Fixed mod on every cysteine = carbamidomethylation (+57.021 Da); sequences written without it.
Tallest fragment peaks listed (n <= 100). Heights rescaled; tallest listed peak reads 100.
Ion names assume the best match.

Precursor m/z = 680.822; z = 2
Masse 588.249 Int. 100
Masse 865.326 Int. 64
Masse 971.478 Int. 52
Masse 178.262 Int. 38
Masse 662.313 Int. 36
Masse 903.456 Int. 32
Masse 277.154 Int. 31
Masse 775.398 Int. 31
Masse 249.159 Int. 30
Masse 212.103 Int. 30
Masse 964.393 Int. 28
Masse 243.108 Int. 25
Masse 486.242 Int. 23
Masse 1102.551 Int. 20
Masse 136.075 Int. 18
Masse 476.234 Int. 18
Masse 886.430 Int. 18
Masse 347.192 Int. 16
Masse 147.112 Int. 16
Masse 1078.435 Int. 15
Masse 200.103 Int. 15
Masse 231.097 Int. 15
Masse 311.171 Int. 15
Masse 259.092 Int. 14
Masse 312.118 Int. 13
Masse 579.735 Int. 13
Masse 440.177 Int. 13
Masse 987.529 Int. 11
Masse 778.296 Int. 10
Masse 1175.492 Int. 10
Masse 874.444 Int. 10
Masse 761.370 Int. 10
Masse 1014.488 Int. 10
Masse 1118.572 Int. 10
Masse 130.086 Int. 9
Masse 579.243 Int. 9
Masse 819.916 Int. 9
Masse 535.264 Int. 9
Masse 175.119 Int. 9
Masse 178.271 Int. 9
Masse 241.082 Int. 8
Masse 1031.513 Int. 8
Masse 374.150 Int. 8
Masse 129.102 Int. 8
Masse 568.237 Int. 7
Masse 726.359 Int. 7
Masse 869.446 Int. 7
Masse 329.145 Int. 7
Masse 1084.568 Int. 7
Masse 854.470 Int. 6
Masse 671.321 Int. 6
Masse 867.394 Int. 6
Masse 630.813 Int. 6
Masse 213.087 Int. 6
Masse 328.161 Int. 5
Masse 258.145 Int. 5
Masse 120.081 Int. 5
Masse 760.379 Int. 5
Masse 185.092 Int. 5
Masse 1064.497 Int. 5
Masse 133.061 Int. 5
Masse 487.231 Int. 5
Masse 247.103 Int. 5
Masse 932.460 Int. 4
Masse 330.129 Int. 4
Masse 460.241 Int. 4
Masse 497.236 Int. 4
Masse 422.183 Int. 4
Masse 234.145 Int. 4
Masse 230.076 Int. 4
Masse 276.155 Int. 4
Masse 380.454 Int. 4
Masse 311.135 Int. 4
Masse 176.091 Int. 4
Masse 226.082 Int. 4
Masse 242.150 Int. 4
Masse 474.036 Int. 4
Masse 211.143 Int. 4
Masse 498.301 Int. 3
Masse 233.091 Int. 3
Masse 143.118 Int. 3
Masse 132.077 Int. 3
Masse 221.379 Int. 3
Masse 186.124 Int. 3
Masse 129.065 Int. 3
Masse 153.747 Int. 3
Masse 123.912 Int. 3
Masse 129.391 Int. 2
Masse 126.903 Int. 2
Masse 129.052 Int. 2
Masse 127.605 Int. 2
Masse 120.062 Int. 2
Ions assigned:
ion	m/z
y1 +K	147.112
y2 +E	276.155
y3 +A	347.192
y4 +E	476.234
y5 +W	662.313
y6 +L	775.398
y7 +Q	903.456
y8 +Q	1031.513
y9 +A	1102.551
b2 +EE	259.092
b3 +A	330.129
y1-H2O	129.102
y1-NH3	130.086
y2-H2O	258.145
y7-NH3	886.430
y8-NH3	1014.488
b2-H2O	241.082
b3-H2O	312.118
b4-H2O	440.177
b5-H2O	568.237
b7-H2O	867.394
a2	231.097
internal EAQ-H2O	311.135
internal AQQ	328.161
internal EAQ	329.145
Peptide candidates:
1. EEAQQLWEAEK | 99%
Chemical formula: C59H89N15O22
Backbone bonds with an ion: 9 of 10
From protein: Protein-tyrosine kinase 2-beta (PTK2B, A0A2I3MDU3)
Residues: 791-801
Residues the ladder does not order: none
Further peaks fit a co-eluting peptide: YLIPNATQPESK/2 at m/z 680.86, with y2 234.145, b2 277.154, y4 460.241, y7 760.379, y9 971.478, y10 1084.568

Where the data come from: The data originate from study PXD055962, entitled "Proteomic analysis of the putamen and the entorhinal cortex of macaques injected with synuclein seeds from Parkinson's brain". Putamen and entorhinal cortex patches lysed in RIPA; 5 µg protein short SDS-PAGE, in-gel trypsin digestion, peptide extraction; label-free LC-MS/MS on Orbitrap Fusion Lumos. Sample details: organism: Papio (baboon). Digested with trypsin. MS2 spectra: HCD, acquired on Orbitrap Fusion Lumos.